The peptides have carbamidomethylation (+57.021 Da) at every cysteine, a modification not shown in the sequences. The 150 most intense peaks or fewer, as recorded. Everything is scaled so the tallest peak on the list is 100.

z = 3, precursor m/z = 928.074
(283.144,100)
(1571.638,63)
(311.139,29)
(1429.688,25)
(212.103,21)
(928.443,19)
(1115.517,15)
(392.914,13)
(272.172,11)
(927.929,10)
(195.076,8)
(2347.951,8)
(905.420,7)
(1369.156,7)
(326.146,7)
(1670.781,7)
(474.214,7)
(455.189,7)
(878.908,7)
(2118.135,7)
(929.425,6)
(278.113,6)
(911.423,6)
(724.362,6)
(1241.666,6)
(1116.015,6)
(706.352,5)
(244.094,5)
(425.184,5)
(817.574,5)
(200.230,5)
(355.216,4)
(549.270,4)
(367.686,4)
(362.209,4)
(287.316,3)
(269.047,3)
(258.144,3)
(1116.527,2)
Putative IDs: {"FYNPNNEM(+15.99)M(+15.99)YPGEENLMFTRPR": "55%", "none of these": "45%"}
Labelled peaks: 272.172 (y2); 878.908 (y14²⁺); 311.139 (b2); 425.184 (b3); 1429.688 (y12-NH3); 283.144 (a2); 212.103 (internal NP); 244.094 (internal NE); 278.113 (internal YN); 326.146 (internal NPN); 455.189 (internal PNNE)

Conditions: organism=Schistosoma mansoni. Sample details: material: esophageal fragment; time: adult, 45 days after mouse infection. The digestion used trypsin.